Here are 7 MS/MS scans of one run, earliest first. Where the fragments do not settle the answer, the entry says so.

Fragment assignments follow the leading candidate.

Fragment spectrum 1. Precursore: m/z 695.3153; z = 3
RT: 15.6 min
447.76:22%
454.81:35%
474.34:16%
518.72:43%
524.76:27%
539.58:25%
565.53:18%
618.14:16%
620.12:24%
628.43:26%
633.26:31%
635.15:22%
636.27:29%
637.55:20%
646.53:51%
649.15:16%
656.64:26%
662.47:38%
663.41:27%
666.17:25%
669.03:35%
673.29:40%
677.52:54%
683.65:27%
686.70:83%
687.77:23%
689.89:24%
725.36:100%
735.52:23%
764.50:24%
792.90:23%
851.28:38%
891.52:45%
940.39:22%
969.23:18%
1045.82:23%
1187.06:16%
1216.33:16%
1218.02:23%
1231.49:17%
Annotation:
635.15  y_5
524.76  y_9²⁺
677.52  b_4
764.50  b_5
851.28  b_6
518.72  b_9²⁺
633.26  b_11²⁺
689.89  b_12²⁺
725.36  b_13²⁺
618.14  y_5-NH3
Interpretation: [TMTpro]-DEAGSSGAGDNLADEDTR
Match confidence: 85%
Close rivals: other (prob. 15%)
Matched intensity: 31% | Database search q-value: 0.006

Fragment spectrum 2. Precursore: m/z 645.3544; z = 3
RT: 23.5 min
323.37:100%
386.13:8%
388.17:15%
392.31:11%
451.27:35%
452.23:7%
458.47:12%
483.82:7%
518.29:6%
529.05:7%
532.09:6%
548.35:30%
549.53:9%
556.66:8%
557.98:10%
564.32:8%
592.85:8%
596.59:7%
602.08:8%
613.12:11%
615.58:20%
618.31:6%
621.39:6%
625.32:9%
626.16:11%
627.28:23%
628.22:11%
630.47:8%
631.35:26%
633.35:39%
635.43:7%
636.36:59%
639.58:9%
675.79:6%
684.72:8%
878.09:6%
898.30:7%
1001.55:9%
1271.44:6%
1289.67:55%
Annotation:
451.27  y_1
548.35  y_2
323.37  y_3²⁺
532.09  y_8²⁺
392.31  b_1
1001.55  b_8
602.08  b_11²⁺
1289.67  b_12
458.47  y_7-H2O²⁺
635.43  y_11-H2O²⁺
564.32  b_10-H2O²⁺
592.85  b_11-H2O²⁺
636.36  b_12-H2O²⁺
518.29  a_3
639.58  precursor-H2O³⁺
452.23  y_1 iso1
549.53  y_2 iso1
Interpretation: [TMTpro]-SPGTPAGEGSGSPPK[TMTpro]
Match confidence: 75%
Close rivals: other (prob. 25%)

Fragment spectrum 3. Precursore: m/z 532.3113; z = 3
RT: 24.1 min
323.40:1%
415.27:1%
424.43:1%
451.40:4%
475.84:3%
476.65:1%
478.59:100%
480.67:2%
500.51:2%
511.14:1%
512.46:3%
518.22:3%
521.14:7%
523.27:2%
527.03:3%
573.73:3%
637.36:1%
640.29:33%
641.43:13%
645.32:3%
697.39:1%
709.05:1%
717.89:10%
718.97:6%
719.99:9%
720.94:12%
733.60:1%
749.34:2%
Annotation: -
Interpretation: none found

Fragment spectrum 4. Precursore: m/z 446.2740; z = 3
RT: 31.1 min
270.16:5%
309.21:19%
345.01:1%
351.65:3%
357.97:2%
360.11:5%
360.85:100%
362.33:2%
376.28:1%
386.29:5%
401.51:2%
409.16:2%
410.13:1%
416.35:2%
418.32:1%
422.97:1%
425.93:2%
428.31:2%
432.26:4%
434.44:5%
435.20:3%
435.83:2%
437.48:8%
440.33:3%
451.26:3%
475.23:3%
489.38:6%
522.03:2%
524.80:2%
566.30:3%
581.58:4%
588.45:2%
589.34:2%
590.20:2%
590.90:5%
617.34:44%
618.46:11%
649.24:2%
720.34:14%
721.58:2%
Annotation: -
Interpretation: unidentified

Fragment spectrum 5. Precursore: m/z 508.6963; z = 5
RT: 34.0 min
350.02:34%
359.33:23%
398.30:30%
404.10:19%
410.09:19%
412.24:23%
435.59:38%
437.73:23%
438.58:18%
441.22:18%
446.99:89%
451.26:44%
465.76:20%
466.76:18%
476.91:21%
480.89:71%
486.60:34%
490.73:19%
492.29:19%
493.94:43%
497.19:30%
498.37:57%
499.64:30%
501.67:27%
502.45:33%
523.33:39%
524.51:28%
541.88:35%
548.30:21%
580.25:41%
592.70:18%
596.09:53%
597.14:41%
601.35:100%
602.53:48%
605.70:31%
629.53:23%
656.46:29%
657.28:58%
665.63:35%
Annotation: -
Interpretation: unidentified

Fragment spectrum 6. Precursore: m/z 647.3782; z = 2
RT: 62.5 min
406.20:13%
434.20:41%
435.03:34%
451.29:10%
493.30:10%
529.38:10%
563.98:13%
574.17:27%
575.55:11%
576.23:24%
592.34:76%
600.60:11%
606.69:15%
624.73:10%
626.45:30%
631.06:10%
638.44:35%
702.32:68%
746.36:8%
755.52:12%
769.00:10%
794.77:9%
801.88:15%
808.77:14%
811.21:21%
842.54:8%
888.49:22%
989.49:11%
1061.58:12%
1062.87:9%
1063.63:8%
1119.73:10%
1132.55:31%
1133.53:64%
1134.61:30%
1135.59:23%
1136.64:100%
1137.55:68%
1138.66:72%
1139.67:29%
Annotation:
702.32  y_6
888.49  y_8
406.20  b_1
493.30  b_2
592.34  b_3
1119.73  b_8
638.44  precursor-H2O²⁺
Interpretation: [TMTpro]-TSVPPFSVR
Match confidence: 65%
Close rivals: other (prob. 35%)

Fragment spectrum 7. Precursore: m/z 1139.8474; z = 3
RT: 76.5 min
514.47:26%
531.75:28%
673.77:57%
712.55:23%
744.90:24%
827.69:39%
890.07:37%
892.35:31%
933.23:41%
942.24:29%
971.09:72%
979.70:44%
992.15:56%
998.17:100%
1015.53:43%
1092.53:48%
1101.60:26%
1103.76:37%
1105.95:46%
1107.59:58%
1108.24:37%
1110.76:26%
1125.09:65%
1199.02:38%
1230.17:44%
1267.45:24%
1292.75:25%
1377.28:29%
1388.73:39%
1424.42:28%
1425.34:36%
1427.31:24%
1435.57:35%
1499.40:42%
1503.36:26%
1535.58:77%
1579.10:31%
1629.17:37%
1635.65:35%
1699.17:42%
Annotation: -
Interpretation: unidentified

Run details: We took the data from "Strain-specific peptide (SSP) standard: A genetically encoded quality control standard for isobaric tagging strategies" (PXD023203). Origin (species): Mus musculus. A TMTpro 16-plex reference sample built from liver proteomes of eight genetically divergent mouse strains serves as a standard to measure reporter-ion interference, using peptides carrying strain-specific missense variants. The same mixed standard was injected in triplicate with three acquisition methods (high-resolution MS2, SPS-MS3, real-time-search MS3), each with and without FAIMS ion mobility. The enzyme used for digestion was trypsin. How were the spectra acquired? On Orbitrap Eclipse, using CID. Fragments were measured at unit resolution, so match them within 0.5 m/z.